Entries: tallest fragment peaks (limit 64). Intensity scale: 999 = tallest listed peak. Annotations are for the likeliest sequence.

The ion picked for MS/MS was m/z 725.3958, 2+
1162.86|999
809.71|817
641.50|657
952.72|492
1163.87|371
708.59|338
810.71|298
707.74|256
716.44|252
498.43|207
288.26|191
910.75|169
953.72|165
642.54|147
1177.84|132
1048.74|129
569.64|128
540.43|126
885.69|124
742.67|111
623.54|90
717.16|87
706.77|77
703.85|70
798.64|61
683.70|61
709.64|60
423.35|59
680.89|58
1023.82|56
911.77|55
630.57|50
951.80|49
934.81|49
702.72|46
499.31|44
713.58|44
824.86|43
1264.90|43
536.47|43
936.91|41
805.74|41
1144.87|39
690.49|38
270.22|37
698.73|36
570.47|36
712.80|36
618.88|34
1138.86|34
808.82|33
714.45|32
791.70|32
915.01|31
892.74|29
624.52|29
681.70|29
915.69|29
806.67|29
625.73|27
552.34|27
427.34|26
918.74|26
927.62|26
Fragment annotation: 288.26 y3, 427.34 b4, 498.43 y5, 499.31 y5 isotope, 540.43 b5, 623.54 b6-H2O, 641.50 b6, 642.54 b6 isotope, 708.59 y7, 709.64 y7 isotope, 716.44 precursor-H2O++, 742.67 b7, 791.70 y8-H2O, 809.71 y8, 810.71 y8 isotope, 892.74 y9-H2O, 910.75 y9, 911.77 y9 isotope, 934.81 b9-H2O, 952.72 b9, 953.72 b9 isotope, 1023.82 y10, 1144.87 b11-H2O, 1162.86 b11, 1163.87 b11 isotope
Ranking:
* APEELTTPLPLPTA: very likely
Mods: none | Elemental formula: C66H108N14O22 | Error: +0.5 ppm | Matched intensity: 72% | Bond coverage: 6 of 13 | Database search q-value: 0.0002 | Stretches of unproven order: A1-E4, P8-L9, P10-L11, P12-A14

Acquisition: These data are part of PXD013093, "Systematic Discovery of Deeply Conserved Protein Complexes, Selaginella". This one is from Selaginella moellendorffii. Recorded for this sample: run type: fraction series; material: green tissue; extract: native protein extract, size exclusion chromatography; fraction: SEC fraction 04. Proteins were subjected to digestion with trypsin. The mass spectrometer used for acquisition was Orbitrap Fusion Lumos. Low-resolution MS/MS; allow 0.5 m/z on fragment masses.